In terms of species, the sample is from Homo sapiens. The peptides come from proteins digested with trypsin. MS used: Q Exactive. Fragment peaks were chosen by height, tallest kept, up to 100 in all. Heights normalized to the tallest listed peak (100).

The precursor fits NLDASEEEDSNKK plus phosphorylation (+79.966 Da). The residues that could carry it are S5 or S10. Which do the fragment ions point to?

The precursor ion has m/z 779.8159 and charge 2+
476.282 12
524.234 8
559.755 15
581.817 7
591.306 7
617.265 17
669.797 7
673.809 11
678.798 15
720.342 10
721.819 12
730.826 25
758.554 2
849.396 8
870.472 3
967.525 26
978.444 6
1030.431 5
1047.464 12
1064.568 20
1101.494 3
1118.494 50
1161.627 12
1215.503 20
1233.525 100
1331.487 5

Site assignment: S5 (NLDAS(ph)EEEDSNKK). When tested against y4 at 476.282, y6 at 720.342 and y7 at 849.396, the placement at S5 holds and the placement at S10 does not.

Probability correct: 0.99
Fragment ions: y4 = 476.282; y5 = 591.306; y6 = 720.342; y7 = 849.396; y8 = 978.444; y11 = 1331.487; y9-H3PO4 = 1047.464; y9-H3PO4++ = 524.234; y10-H3PO4 = 1118.494; y10-H3PO4++ = 559.755; y11-H3PO4 = 1233.525; y11-H3PO4++ = 617.265; y12-H3PO4++ = 673.809; prec-H3PO4++ = 730.826